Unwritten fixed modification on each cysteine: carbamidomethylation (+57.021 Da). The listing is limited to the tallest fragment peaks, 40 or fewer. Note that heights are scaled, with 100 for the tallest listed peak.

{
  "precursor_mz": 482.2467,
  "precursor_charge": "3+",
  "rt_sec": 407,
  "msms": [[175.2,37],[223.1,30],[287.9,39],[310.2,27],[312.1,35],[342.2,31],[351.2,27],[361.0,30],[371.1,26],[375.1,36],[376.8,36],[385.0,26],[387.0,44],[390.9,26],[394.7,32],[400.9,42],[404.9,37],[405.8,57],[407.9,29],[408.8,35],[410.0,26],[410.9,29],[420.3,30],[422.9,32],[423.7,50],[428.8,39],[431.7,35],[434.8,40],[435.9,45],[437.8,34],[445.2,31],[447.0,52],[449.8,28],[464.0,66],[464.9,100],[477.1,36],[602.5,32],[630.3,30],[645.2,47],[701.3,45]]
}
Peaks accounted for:
- y1, 175.2
- b6 2+, 351.2
- b7 2+, 400.9
- y4, 445.2
- b5, 630.3
- b6, 701.3
Call: SREEQAVAEGGRR, confident, 99%
PTMs: none
Chemical formula: C56H97N23O22
Cleavages seen: 5 of 12
Species: Methylorubrum extorquens
Observed mass: 1443.718 Da

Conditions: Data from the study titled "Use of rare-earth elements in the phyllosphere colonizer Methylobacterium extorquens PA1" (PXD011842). The sample is from Methylorubrum extorquens PA1. The sample: strain: PA1; material: bacterial cells. Peptides were generated by digestion with trypsin. Which instrument and fragmentation? Orbitrap Fusion and HCD. Fragment m/z values are accurate only to about 0.5.